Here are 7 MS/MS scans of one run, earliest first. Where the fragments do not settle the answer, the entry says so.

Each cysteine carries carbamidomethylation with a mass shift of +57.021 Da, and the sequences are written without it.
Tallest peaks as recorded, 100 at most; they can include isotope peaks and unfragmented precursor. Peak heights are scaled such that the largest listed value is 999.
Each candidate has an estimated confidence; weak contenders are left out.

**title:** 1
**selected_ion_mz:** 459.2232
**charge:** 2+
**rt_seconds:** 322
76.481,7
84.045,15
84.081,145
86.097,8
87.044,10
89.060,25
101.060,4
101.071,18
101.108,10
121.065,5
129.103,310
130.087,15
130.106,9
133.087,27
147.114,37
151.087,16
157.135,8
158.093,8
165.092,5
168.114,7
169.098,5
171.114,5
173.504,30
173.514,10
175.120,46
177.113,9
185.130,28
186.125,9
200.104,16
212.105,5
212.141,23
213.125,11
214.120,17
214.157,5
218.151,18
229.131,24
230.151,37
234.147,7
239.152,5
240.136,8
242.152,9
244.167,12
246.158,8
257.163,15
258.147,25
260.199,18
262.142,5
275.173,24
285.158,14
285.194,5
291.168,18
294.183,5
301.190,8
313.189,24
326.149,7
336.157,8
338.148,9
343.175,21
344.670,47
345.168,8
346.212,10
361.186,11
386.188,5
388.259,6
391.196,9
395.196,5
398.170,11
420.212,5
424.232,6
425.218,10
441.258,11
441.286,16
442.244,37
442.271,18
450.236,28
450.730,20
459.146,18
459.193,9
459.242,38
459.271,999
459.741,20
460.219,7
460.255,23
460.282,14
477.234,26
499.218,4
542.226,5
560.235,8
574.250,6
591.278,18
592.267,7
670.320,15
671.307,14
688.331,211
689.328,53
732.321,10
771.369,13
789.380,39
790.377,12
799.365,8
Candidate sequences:
1) GKNDSDGPK [high, 90%]
Observed mass: 916.432 Da
Assigned peaks: 129.103 is y1-H2O, 84.081 is imm. K-NH3, 147.114 is y1, 130.087 is y1-NH3, 244.167 is y2, 398.170 is b4-NH3, 732.321 is y7, 101.108 is imm. K, 130.106 is y1-H2O isotope, 186.125 is b2, 301.190 is y3, 168.114 is b2-H2O, 169.098 is b2-NH3
Another precursor seems to contribute: KTPNGEGSK, 2+, precursor 459.24. Ions: 230.151 is b2, 234.147 is y2, 291.168 is y3, 420.212 is y4, 477.234 is y5, 591.278 is y6, 688.331 is y7, 771.369 is b8, 789.380 is y8

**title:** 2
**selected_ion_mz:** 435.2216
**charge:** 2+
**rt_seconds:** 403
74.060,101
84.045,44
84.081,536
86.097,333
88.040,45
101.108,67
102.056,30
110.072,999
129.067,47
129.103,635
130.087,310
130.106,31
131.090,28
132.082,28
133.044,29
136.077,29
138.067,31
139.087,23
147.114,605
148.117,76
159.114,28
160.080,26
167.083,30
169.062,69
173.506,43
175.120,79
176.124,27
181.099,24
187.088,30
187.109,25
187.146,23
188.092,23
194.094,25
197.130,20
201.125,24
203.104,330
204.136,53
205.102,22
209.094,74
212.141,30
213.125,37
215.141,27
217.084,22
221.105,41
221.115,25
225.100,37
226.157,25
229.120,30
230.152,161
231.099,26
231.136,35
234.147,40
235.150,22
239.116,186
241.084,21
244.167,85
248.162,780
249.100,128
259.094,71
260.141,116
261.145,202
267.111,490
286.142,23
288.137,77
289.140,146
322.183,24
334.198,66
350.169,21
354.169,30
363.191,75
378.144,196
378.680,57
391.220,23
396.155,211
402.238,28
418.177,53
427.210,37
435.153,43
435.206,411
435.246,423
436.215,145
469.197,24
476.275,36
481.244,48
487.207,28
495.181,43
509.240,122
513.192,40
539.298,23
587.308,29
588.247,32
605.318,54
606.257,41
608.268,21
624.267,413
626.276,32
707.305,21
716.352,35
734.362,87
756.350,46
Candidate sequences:
1) LGCHSAPK [very high, 99%]
Observed mass: 868.429 Da
Assigned peaks: 110.072 is imm. H, 129.103 is y1-H2O, 147.114 is y1, 84.081 is imm. K-NH3, 86.097 is imm. L/I, 130.087 is y1-NH3, 261.145 is y5-H2O^2, 244.167 is y2, 148.117 is y1 isotope, 101.108 is imm. K, 378.680 is y7^2, 756.350 is y7, 626.276 is b6, 130.106 is y1-H2O isotope, 133.044 is imm. C(cam), 131.090 is y1-NH3 isotope, 402.238 is y4, 226.157 is y2-H2O, 539.298 is y5, 608.268 is b6-H2O, 350.169 is y6^2

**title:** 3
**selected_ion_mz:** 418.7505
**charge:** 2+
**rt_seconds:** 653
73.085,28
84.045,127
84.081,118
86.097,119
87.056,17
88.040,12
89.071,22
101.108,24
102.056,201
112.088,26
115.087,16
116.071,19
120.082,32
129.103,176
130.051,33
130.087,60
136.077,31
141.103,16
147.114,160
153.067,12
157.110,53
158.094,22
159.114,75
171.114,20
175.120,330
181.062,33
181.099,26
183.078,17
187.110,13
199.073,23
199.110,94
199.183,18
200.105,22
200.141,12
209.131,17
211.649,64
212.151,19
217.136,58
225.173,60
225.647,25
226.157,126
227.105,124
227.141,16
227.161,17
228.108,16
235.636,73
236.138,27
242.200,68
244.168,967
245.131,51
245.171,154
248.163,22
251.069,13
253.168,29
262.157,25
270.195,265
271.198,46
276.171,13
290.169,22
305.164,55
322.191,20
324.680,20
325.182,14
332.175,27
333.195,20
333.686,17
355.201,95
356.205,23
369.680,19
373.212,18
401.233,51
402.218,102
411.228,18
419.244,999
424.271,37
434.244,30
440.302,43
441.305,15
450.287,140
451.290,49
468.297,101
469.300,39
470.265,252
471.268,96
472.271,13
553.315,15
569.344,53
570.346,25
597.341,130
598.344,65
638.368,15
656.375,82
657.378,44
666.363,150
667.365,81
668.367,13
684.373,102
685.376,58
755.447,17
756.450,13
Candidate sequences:
1) AQLLYTK [moderate, 80%]
Observed mass: 835.486 Da
Assigned peaks: 129.103 is y1-H2O, 147.114 is y1, 84.045 is imm. Q-NH3, 86.097 is imm. L/I, 84.081 is imm. K-NH3, 130.087 is y1-NH3, 136.077 is imm. Y, 101.108 is imm. K, 248.163 is y2, 200.105 is b2, 411.228 is y3, 183.078 is b2-NH3

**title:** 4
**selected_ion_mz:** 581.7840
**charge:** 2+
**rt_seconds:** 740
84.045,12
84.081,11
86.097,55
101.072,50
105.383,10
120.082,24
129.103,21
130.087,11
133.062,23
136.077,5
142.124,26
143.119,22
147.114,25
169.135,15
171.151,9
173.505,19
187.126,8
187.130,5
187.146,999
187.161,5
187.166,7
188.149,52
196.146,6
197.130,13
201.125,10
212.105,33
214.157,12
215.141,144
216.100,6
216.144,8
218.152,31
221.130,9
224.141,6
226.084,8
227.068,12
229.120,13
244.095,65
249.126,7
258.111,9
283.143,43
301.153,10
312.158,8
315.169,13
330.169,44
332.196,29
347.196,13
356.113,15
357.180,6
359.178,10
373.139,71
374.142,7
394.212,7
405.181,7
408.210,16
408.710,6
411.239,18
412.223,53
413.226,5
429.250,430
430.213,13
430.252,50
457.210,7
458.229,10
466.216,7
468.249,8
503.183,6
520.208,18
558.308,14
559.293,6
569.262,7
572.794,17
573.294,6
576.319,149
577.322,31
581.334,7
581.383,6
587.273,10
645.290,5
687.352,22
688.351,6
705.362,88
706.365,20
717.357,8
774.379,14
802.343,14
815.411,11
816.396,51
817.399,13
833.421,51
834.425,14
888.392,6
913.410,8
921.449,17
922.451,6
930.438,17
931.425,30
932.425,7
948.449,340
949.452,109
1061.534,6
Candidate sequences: unassigned
Observed mass: 1161.553 Da

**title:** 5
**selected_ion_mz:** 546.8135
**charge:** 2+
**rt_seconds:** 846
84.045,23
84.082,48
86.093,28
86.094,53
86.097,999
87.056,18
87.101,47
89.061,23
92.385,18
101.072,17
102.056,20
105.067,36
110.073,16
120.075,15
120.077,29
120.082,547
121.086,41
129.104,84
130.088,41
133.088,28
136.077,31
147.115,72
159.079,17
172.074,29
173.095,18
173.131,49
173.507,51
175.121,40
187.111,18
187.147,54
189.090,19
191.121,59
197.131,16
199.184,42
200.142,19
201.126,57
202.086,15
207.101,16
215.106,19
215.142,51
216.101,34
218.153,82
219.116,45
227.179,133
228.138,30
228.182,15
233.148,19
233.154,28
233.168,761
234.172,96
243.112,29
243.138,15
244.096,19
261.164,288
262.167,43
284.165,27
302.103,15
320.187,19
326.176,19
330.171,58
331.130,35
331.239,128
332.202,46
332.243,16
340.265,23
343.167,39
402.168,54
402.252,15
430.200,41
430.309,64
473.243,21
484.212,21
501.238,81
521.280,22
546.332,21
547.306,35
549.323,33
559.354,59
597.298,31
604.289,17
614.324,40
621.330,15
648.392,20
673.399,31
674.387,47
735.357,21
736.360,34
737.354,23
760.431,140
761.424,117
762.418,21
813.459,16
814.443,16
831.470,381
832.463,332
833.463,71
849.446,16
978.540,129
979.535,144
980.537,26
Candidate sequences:
1) IFLM[Oxidation]QSPLK [very low, 25%]
Observed mass: 1091.612 Da
Assigned peaks: 86.097 is imm. L/I, 233.168 is a2, 120.082 is imm. F, 832.463 is y7, 261.164 is b2, 979.535 is y8, 234.172 is a2 isotope, 129.104 is y1-H2O, 147.115 is y1, 833.463 is y7 isotope, 84.082 is imm. K-NH3, 87.101 is imm. L/I isotope, 262.167 is b2 isotope, 121.086 is imm. F isotope, 130.088 is y1-NH3, 736.360 is b6, 216.101 is QS internal, 980.537 is y8 isotope, 84.045 is imm. Q-NH3, 521.280 is b4, 101.072 is imm. Q, 814.443 is y7-H2O

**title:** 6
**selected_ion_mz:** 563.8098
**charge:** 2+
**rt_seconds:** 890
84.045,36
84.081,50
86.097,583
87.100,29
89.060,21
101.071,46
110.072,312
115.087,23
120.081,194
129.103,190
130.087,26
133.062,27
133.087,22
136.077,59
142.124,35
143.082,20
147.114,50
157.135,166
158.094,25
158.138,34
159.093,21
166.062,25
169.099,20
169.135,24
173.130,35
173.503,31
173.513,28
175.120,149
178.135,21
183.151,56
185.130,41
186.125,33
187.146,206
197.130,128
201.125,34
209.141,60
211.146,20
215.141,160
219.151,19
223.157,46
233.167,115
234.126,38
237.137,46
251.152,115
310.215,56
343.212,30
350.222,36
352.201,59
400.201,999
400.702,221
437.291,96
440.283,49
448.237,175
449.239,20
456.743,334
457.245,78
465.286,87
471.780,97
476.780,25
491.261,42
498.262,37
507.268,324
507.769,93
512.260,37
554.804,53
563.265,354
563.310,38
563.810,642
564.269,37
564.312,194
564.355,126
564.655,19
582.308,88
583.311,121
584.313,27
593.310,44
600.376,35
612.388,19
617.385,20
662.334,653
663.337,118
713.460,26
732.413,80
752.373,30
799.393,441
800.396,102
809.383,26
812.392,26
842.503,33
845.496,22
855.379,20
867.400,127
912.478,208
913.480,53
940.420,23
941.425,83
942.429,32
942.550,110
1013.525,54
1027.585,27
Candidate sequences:
1) ITLHVDCLR [very high, 99%]
Observed mass: 1125.605 Da
Assigned peaks: 400.201 is y6^2, 662.334 is y5, 563.810 is p^2, 86.097 is imm. L/I, 799.393 is y6, 456.743 is y7^2, 507.268 is y8^2, 110.072 is imm. H, 400.702 is y6^2 isotope, 912.478 is y7, 187.146 is a2, 564.312 is p^2 isotope, 448.237 is y3, 215.141 is b2, 175.120 is y1, 197.130 is b2-H2O, 663.337 is y5 isotope, 251.152 is LH internal, 800.396 is y6 isotope, 437.291 is a4, 507.769 is y8^2 isotope, 465.286 is b4, 457.245 is y7^2 isotope, 209.141 is HV-CO internal, 352.201 is TLH internal, 310.215 is b3-H2O, 1013.525 is y8, 554.804 is p-H2O^2, 913.480 is y7 isotope, 237.137 is HV internal, 223.157 is LH-CO internal, 498.262 is y8-H2O^2, 350.222 is LHV internal, 87.100 is imm. L/I isotope, 158.094 is y1-NH3, 449.239 is y3 isotope

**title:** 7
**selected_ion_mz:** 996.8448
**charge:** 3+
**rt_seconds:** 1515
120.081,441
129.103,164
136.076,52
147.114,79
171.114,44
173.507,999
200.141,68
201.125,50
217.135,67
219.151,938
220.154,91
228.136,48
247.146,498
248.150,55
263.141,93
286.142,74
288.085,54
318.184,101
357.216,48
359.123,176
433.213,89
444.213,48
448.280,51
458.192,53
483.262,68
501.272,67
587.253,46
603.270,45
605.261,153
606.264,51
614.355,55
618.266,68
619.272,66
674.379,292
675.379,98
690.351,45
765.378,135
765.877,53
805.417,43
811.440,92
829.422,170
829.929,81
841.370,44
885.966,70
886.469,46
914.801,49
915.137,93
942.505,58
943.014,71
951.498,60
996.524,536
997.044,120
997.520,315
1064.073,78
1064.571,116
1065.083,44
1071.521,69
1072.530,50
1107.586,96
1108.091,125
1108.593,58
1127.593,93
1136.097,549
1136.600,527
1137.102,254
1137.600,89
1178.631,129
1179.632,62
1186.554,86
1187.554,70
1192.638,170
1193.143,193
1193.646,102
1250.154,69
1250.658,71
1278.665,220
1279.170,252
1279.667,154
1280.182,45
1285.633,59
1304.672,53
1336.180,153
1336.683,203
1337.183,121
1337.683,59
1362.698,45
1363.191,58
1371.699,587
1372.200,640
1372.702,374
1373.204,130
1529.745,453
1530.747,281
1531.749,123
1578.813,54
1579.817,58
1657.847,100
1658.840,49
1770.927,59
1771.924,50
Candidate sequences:
1) FVADGDIGSGSVIIKPFVDMEHPETSIK [very high, 99%]
Observed mass: 2987.513 Da
Assigned peaks: 219.151 is a2, 1372.200 is y26^2 isotope, 1371.699 is y26^2, 1136.097 is y21^2, 1136.600 is y21^2 isotope, 247.146 is b2, 1529.745 is y13, 120.081 is imm. F, 1372.702 is y26^2 2nd isotope, 674.379 is y6, 1530.747 is y13 isotope, 1137.102 is y21^2 2nd isotope, 1279.170 is y24^2 isotope, 1278.665 is y24^2, 1336.683 is y25^2 isotope, 1193.143 is y22^2 isotope, 359.123 is ADGD internal, 1192.638 is y22^2, 829.422 is y14^2, 129.103 is y1-H2O, 1279.667 is y24^2 2nd isotope, 1336.180 is y25^2, 605.261 is b6, 765.378 is y13^2, 1373.204 is y26^2 3rd isotope, 1108.091 is y20^2 isotope, 1531.749 is y13 2nd isotope, 1337.183 is y25^2 2nd isotope, 1064.571 is y19^2 isotope, 1193.646 is y22^2 2nd isotope, 318.184 is b3, 1657.847 is y14, 675.379 is y6 isotope, 1107.586 is y20^2, 1127.593 is y21-NH3^2, 915.137 is y26^3 isotope, 811.440 is y7, 220.154 is a2 isotope, 1137.600 is y21^2 3rd isotope, 433.213 is b4, 1186.554 is y10, 829.929 is y14^2 isotope, 147.114 is y1, 1064.073 is y19^2, 286.142 is VAD internal, 943.014 is y16^2 isotope, 1250.658 is y23^2 isotope, 885.966 is y15^2, 1187.554 is y10 isotope, 1250.154 is y23^2, 1071.521 is y9, 1337.683 is y25^2 3rd isotope, 1770.927 is y15, 942.505 is y16^2, 1108.593 is y20^2 2nd isotope, 1363.191 is y26-H2O^2 isotope, 248.150 is b2 isotope, 288.085 is DGD internal, 765.877 is y13^2 isotope, 448.280 is y4, 606.264 is b6 isotope, 1771.924 is y15 isotope, 201.125 is SI internal, 1072.530 is y9 isotope, 1658.840 is y14 isotope, 914.801 is y26^3, 357.216 is GSVI internal, 587.253 is b6-H2O, 886.469 is y15^2 isotope, 1362.698 is y26-H2O^2, 171.114 is VA internal

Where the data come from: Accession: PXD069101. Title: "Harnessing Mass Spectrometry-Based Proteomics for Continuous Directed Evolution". organism=Saccharomyces cerevisiae. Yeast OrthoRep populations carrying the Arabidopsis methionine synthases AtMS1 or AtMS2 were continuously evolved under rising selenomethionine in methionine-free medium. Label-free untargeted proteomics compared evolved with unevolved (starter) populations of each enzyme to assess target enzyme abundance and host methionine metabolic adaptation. Sample conditions: method: nano C18 LC, Orbitrap Fusion DDA, label-free. Cleavage enzyme: trypsin. For these spectra the fragmentation method was HCD.